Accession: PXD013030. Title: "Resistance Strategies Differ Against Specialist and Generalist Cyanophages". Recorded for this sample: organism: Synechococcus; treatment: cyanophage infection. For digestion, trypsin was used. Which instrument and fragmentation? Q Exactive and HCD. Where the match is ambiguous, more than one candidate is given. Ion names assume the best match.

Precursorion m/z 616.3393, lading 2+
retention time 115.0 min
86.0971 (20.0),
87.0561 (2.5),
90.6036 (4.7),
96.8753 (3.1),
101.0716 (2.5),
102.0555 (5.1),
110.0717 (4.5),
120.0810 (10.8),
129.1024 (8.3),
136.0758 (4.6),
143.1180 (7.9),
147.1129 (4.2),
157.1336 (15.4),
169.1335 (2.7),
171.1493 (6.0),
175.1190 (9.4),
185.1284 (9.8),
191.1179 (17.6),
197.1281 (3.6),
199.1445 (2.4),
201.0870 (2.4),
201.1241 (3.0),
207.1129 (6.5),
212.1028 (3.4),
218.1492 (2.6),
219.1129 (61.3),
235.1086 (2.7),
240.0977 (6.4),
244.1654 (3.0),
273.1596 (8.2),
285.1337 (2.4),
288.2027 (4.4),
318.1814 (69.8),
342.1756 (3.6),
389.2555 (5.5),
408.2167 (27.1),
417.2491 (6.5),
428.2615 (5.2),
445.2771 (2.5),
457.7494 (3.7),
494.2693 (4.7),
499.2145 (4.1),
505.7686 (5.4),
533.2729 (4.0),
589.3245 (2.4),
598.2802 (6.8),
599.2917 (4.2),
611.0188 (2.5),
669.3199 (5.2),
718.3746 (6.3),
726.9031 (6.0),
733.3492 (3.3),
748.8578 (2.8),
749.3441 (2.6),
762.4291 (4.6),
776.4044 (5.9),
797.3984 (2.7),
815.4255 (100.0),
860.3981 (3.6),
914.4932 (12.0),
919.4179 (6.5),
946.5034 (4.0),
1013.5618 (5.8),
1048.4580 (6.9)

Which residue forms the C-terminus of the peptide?
Lysine (K)

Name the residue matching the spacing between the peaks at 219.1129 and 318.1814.
The gap equals 99.0685 and corresponds to valine (V), which has a residue mass of 99.0684.

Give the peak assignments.
y1 +K at 147.1129, y2 +A at 218.1492, y4 +QV at 445.2771, y7 +GSE at 718.3746, y8 +P at 815.4255, y8^2 at 408.2167, y9 +V at 914.4932, y9^2 at 457.7494, y10 +V at 1013.5618, b2 +AF at 219.1129, b3 +V at 318.1814, b4 +V at 417.2491, y1-H2O at 129.1024, y2-NH3 at 201.1241, a2 at 191.1179, a4 at 389.2555, int. VP-CO at 169.1335, int. VV-CO at 171.1493, int. VP at 197.1281, int. VV at 199.1445, int. PGSEQ at 499.2145, int. PGSEQV at 598.2802, Imm-Q at 101.0716, Imm-E at 102.0555, Imm-F at 120.0810

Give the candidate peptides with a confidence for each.
AFVVPGSEQVAK 0.99

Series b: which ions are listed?
b2, b3 and b4.